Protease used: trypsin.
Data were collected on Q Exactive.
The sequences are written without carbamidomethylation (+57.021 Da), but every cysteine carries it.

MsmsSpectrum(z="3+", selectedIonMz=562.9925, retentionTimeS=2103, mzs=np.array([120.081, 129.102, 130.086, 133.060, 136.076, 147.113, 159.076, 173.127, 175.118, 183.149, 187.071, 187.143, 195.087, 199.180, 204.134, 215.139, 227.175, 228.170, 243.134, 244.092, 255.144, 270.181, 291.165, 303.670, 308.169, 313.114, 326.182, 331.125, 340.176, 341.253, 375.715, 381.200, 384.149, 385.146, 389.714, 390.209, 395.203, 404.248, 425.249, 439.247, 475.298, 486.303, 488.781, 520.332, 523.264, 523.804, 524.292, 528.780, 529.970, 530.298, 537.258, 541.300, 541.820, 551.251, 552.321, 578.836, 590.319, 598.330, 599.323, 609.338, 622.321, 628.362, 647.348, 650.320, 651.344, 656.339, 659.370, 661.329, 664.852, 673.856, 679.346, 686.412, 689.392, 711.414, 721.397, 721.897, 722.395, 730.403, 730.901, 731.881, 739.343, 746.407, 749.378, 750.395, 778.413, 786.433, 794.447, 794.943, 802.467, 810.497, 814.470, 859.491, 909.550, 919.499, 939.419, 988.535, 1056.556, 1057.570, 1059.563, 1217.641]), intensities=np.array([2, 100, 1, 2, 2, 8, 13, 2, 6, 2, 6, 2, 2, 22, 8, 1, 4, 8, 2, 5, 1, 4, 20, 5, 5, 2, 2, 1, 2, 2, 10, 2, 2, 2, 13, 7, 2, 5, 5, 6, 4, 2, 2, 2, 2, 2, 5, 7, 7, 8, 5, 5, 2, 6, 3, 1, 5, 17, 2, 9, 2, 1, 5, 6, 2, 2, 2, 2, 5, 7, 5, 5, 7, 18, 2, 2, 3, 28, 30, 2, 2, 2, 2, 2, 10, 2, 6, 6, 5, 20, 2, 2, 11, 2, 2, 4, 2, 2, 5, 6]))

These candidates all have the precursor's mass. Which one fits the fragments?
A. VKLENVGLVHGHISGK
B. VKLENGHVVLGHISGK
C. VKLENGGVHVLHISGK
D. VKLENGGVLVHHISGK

Best fit: B
The matched b and y ions number 13 for A, 20 for B, 13 for C and 13 for D.

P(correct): 99%
Interpreted peaks: y1-H2O 129.10, y14^2+ iso1 730.90, y14^2+ 730.40, y3 291.17, y7 711.41, y6 598.33, b7^2+ 389.71, y9 909.55, b7 778.41, y12^2+ 609.34, y2 204.13, y1 147.11, b2 228.17, y13^2+ 673.86, y15^3+ 529.97, y15^2+ iso1 794.94, y15^2+ 794.45, b8^2+ 439.25, int LGH 308.17, y4 404.25, y13-H2O^2+ 664.85, y5 541.30, int VLG 270.18, y11^2+ 552.32, y14-NH3^2+ iso1 722.40, y14-NH3^2+ 721.90, b3 341.25, b8-H2O 859.49, y10^2+ 523.80, b9^2+ 488.78, y14-H2O^2+ 721.40, b7-NH3^2+ 381.20, int GHIS 395.20, y1-NH3 130.09